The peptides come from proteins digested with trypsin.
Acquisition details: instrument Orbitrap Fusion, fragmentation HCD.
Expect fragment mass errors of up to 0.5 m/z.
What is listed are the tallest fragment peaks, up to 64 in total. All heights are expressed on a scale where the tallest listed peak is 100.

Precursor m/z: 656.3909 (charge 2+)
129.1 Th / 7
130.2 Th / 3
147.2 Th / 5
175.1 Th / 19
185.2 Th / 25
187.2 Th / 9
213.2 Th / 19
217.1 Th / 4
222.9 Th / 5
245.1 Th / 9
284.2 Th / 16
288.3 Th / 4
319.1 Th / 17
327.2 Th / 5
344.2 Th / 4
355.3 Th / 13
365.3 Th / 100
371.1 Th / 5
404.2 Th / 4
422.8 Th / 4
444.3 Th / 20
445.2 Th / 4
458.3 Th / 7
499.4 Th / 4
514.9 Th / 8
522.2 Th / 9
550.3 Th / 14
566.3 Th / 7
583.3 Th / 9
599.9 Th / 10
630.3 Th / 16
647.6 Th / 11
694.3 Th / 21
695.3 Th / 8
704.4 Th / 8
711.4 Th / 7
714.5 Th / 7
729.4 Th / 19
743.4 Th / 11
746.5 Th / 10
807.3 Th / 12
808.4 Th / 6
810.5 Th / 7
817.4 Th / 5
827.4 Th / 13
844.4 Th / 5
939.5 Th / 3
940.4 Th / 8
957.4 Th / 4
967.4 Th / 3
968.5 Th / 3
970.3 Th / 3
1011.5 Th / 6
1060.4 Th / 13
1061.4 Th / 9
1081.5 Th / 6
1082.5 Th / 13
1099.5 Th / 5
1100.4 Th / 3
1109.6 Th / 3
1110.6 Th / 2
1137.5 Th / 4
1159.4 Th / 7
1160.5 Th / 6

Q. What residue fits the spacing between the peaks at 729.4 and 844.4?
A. The gap equals 115.0 and corresponds to aspartate (D), which has a residue mass of 115.0.

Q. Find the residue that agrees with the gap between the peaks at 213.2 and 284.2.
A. The observed gap, 71.0, agrees with the residue mass of alanine (A), 71.0.

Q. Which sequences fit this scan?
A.
  LVAAIDGIDRIR	0.99

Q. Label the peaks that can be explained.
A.
  175.1 y1
  185.2 a2
  213.2 b2
  284.2 b3
  288.3 y2
  327.2 a4
  355.3 b4
  365.3 y6²⁺
  422.8 y7²⁺
  444.3 y3
  445.2 y3+i
  514.9 y9²⁺
  550.3 y10²⁺
  583.3 b6
  599.9 y11²⁺
  647.6 precursor-H2O²⁺
  711.4 y6-H2O
  729.4 y6
  827.4 y7-NH3
  844.4 y7
  939.5 y8-H2O
  940.4 y8-NH3
  1011.5 y9-NH3
  1081.5 y10-H2O
  1082.5 y10-NH3
  1099.5 y10
  1100.4 y10+i
  1137.5 b11